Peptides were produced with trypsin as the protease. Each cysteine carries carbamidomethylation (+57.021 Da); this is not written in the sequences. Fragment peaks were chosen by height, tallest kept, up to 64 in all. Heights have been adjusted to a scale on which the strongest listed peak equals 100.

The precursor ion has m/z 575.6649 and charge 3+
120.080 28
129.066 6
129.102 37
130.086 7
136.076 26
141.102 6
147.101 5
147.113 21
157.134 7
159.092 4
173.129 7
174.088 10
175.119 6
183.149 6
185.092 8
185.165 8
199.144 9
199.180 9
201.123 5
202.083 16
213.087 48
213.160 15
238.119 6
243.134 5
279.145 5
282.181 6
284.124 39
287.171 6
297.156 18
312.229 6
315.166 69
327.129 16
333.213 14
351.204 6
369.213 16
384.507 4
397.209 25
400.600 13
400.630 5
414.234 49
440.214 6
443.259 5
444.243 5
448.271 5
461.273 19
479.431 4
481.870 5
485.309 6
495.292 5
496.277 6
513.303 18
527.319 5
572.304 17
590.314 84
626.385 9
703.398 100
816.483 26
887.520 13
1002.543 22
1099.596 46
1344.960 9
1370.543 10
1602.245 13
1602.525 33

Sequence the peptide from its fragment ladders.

In neutral form, the 3+ precursor at m/z 575.6649 has a mass of 1723.973 Da.

The y series goes from the C-terminus, and its starting value is water plus a proton (19.018):
y1 147.113: +128.095 = K
y3 333.213: +186.100 = a gap that may be S + V (this step gives no order)
y4 461.273: +128.060 = Q
y5 590.314: +129.041 = E
y6 703.398: +113.084 = L/I
y7 816.483: +113.085 = L/I
y8 887.520: +71.037 = A
y9 1002.543: +115.023 = D
y10 1099.596: +97.053 = P
MH+ exceeds the last y ion by 625.38, corresponding to a gap of unknown composition

b series | from N-terminus | start H+ (1.007):
b2 202.083: +201.076 = a gap that may be N + S (this step gives no order)
b3 315.166: +113.083 = L/I
b4 414.234: +99.068 = V
b5 513.303: +99.069 = V
b6 626.385: +113.082 = L/I

The steps fix [gap 201.076]LVVLPDALLEQ[gap 186.100]K, where a mass stands for residues that they leave open. Mass does not tell L from I, so L stands for either.

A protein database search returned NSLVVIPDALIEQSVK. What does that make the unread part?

NS accounts for the 201.076 gap (calc. 201.075).
SV accounts for the 186.100 gap (calc. 186.100).
Total: 1723.972 Da calculated, 1723.973 Da from the precursor.

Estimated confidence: confident
Peaks accounted for: y1 = 147.113 | y3 = 333.213 | y4 = 461.273 | y5 = 590.314 | y6 = 703.398 | y7 = 816.483 | y8 = 887.520 | y9 = 1002.543 | y10 = 1099.596 | b2 = 202.083 | b3 = 315.166 | b4 = 414.234 | b5 = 513.303 | b6 = 626.385 | y1-H2O = 129.102 | y1-NH3 = 130.086 | y4-H2O = 443.259 | y4-NH3 = 444.243 | y5-H2O = 572.304 | b3-H2O = 297.156 | b4-NH3 = 397.209 | b5-H2O = 495.292 | b5-NH3 = 496.277 | a2 = 174.088 | a3 = 287.171 | a5 = 485.309 | int SL-CO = 173.129 | int PD-CO = 185.092 | int LV-CO = 185.165 | int VV = 199.144 | int SL = 201.123 | int PD = 213.087 | int LV = 213.160 | int IE = 243.134 | int PDA = 284.124 | int LVV = 312.229